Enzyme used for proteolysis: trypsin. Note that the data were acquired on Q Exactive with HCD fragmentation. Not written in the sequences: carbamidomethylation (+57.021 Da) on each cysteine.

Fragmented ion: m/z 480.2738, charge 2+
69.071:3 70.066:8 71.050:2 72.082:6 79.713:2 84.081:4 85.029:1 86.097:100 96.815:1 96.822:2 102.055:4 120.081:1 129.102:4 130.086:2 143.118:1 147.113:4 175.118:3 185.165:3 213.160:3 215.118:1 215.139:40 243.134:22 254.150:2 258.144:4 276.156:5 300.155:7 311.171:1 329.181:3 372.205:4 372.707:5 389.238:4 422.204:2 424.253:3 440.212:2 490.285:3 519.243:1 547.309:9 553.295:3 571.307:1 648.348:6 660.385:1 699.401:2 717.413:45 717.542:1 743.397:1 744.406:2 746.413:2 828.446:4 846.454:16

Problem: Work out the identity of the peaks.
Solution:
- 84.081: imm K-NH3
- 86.097: imm L/I
- 102.055: imm E
- 129.102: y1-H2O
- 130.086: y1-NH3
- 147.113: y1
- 215.139: a2
- 243.134: b2
- 258.144: y2-H2O
- 276.156: y2
- 300.155: b3
- 329.181: internal-GLGT
- 389.238: y3
- 490.285: y4
- 547.309: y5
- 553.295: b6-H2O
- 571.307: b6
- 660.385: y6
- 699.401: y7-H2O
- 717.413: y7
- 828.446: y8-H2O
- 846.454: y8

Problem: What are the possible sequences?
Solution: IEGLGTIEK
Confidence: 99%